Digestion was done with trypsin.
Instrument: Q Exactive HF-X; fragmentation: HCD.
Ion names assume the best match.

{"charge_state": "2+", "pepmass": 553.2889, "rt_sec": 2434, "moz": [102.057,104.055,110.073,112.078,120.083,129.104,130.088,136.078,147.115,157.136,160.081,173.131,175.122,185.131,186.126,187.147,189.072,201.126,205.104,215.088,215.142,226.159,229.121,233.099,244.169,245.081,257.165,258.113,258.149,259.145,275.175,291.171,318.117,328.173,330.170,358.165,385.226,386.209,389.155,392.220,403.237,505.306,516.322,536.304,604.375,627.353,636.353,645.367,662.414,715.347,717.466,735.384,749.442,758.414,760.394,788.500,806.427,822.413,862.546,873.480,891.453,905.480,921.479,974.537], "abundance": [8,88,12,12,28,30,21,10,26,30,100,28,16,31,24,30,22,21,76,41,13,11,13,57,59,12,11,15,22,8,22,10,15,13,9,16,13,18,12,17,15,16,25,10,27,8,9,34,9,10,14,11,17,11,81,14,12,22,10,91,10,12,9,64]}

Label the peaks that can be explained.
147.115 y1 +K | 275.175 y2 +Q | 403.237 y3 +Q | 516.322 y4 +L | 645.367 y5 +E | 760.394 y6 +D | 873.480 y7 +L | 974.537 y8 +T | 233.099 b2 +MT | 129.104 y1-H2O | 130.088 y1-NH3 | 257.165 y2-H2O | 258.149 y2-NH3 | 385.226 y3-H2O | 386.209 y3-NH3 | 627.353 y5-H2O | 215.088 b2-H2O | 328.173 b3-H2O | 205.104 a2 | 187.147 internal TL-CO | 201.126 internal LD-CO | 215.142 internal TL | 229.121 internal LD | 245.081 internal DE | 330.170 internal TLD | 358.165 internal LDE | 102.057 immonium E | 104.055 immonium M

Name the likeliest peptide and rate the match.
MTLDELQQK, 99%
Looks chimeric with: MGEAIVITSGK (2+, m/z 553.31): 189.072 b2 | 291.171 y3 | 318.117 b3 | 389.155 b4 | 392.220 y4 | 505.306 y5 | 604.375 y6 | 717.466 y7 | 788.500 y8